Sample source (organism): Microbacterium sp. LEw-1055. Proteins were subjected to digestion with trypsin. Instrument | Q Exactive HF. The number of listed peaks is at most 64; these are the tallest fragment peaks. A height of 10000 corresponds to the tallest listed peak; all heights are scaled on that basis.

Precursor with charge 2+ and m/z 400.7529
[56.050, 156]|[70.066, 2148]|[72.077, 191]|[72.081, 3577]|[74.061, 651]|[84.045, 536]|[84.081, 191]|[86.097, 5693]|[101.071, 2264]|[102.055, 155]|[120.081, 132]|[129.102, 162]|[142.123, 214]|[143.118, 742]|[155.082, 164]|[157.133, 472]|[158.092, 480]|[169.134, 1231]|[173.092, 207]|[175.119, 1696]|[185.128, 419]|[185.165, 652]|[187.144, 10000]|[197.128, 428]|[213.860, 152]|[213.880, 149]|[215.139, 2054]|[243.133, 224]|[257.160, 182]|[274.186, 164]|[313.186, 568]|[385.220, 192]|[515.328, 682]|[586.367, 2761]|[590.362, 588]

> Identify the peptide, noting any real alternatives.
TLALQVR, 95%

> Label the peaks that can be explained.
175.119: y1+, 274.186: y2+, 515.328: y4+, 586.367: y5+, 215.139: b2+, 158.092: y1-NH3+, 257.160: y2-NH3+, 385.220: y3-NH3+, 197.128: b2-H2O+, 74.061: a1+, 187.144: a2+, 157.133: LA-CO internal, 185.128: LA internal, 313.186: ALQ internal, 72.081: imm. V, 84.045: imm. Q-NH3, 86.097: imm. L/I, 101.071: imm. Q

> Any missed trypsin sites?
No site was missed.

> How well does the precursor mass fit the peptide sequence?
We calculate m/z 400.7531, so the error is -0.4 ppm.